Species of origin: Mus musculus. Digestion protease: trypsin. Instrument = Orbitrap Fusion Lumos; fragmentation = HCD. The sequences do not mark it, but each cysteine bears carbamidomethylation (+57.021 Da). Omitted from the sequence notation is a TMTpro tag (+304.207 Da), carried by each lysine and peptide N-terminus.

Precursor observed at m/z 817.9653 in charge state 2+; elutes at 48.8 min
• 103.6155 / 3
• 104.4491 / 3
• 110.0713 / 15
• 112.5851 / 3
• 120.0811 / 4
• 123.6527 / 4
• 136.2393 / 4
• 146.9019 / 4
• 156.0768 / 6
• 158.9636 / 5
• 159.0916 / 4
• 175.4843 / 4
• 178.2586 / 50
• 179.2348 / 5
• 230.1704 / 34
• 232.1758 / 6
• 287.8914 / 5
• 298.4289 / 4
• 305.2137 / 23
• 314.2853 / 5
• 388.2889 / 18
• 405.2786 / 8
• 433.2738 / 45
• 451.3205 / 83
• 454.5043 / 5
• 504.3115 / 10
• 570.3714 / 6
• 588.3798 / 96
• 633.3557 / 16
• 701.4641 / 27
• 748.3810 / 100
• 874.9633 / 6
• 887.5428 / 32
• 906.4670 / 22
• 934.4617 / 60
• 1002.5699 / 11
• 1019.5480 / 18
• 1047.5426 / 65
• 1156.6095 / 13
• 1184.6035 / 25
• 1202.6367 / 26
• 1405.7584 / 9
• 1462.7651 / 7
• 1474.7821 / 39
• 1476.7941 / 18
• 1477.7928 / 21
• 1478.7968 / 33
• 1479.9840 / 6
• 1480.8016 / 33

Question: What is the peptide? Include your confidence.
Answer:
- QAEDWLHK (99%)

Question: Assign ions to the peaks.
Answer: imm(H) = 110.0713; imm(W) = 159.0916; cleaved tag = 305.2137; a1 = 405.2786; b1 = 433.2738; y1 = 451.3205; b2 = 504.3115; y2-H2O = 570.3714; y2 = 588.3798; b3 = 633.3557; y3 = 701.4641; b4 = 748.3810; y4 = 887.5428; a5 = 906.4670; b5 = 934.4617; y5 = 1002.5699; a6 = 1019.5480; b6 = 1047.5426; a7 = 1156.6095; b7 = 1184.6035

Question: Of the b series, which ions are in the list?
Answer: b1, b2, b3, b4, b5, b6 and b7.

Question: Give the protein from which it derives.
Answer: Elongation factor Ts, mitochondrial (Tsfm, Q9CZR8), residues 76 to 83.